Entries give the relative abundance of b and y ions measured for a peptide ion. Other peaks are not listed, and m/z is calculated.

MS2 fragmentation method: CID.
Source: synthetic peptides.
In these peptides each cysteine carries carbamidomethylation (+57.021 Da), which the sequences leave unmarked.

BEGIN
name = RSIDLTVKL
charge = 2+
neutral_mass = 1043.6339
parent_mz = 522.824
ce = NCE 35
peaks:
260.197/21 (y2)
359.265/4 (y3)
457.277/6 (b8 2+)
460.313/2 (y4)
472.251/28 (b4)
573.397/17 (y5)
585.336/6 (b5)
686.383/22 (b6)
785.452/100 (b7)
913.547/5 (b8)
END

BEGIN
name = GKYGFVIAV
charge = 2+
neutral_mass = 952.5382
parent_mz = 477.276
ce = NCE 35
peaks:
186.124/23 (b2)
189.123/44 (y2)
302.207/25 (y3)
349.187/4 (b3)
383.218/5 (b7 2+)
401.276/24 (y4)
406.208/16 (b4)
418.737/53 (b8 2+)
548.344/13 (y5)
553.277/34 (b5)
605.366/3 (y6)
652.345/56 (b6)
765.429/100 (b7)
768.429/30 (y7)
836.466/82 (b8)
END

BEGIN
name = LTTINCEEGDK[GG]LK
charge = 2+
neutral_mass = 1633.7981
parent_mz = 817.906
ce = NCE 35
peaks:
260.197/3 (y2)
316.187/3 (b3)
402.217/1 (y6 2+)
429.271/5 (b4)
502.335/26 (y3)
543.314/7 (b5)
546.753/2 (y8 2+)
603.775/26 (y9 2+)
617.362/9 (y4)
660.317/20 (y10 2+)
674.383/40 (y5)
688.312/2 (b11 2+)
703.344/7 (b6)
710.840/77 (y11 2+)
744.854/2 (b12 2+)
761.364/55 (y12 2+)
803.426/23 (y6)
832.387/2 (b7)
932.468/27 (y7)
961.430/4 (b8)
1018.451/2 (b9)
1092.499/38 (y8)
1133.478/12 (b10)
1206.542/100 (y9)
1319.626/10 (y10)
1375.616/7 (b11)
1420.674/6 (y11)
1488.700/13 (b12)
END

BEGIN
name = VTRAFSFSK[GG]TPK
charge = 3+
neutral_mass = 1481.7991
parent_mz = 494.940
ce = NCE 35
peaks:
147.113/3 (y1)
173.110/1 (y3 2+)
201.123/3 (b2)
244.166/19 (y2)
288.169/3 (b5 2+)
294.179/6 (y4 2+)
331.685/6 (b6 2+)
337.695/41 (y5 2+)
345.213/34 (y3)
357.224/4 (b3)
405.219/14 (b7 2+)
411.229/52 (y6 2+)
428.262/9 (b4)
448.735/11 (b8 2+)
454.745/17 (y7 2+)
528.280/2 (y8 2+)
563.798/14 (y9 2+)
569.804/20 (b9 2+)
575.330/26 (b5)
587.351/57 (y4)
620.328/20 (b10 2+)
641.849/14 (y10 2+)
662.362/49 (b6)
668.854/6 (b11 2+)
674.383/100 (y5)
692.373/22 (y11 2+)
809.430/30 (b7)
821.452/14 (y6)
896.462/6 (b8)
908.484/4 (y7)
END